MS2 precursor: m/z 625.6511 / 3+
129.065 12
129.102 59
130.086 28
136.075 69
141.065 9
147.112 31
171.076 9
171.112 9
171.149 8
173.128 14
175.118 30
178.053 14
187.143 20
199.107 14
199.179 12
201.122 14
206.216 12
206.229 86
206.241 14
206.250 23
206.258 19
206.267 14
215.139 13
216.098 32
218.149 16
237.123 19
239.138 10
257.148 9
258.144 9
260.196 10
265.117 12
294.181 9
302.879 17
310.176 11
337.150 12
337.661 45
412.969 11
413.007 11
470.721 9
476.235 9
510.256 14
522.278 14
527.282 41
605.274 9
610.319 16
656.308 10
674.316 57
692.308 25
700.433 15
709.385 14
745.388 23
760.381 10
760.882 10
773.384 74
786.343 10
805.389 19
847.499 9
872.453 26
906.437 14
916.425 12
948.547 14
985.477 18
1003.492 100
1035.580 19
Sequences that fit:
1. [Delta:H(2)C(2)]-KGESVM[Oxidation]VVPTLSEEEAK, 80%
Precursor neutral mass: 1873.931 Da
Fragment matches:
y1 +K	147.112
y2 +A	218.149
y4 +EE	476.235
y5 +E	605.274
y6 +S	692.308
y7 +L	805.389
y8 +T	906.437
y9 +P	1003.492
b5	527.282
b6 +M[Oxidation]	674.316
b6++	337.661
b7 +V	773.384
b8 +V	872.453
y1-H2O	129.102
y1-NH3	130.086
y2-NH3	201.122
y9-H2O	985.477
b5-NH3	510.256
b6-CH4SO	610.319
b6-H2O	656.308
b7-CH4SO	709.385
a7	745.388
PT-CO internal	171.112
TL-CO internal	187.143
PT internal	199.107
TL internal	215.139

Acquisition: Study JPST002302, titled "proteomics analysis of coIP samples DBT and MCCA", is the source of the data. The sample was sourced from Mus musculus. Recorded for this sample: genotype: wild type; treatment: anti-MCCA antibody pull-down. For digestion, trypsin was used. Fragmentation by HCD; spectra measured on Q Exactive.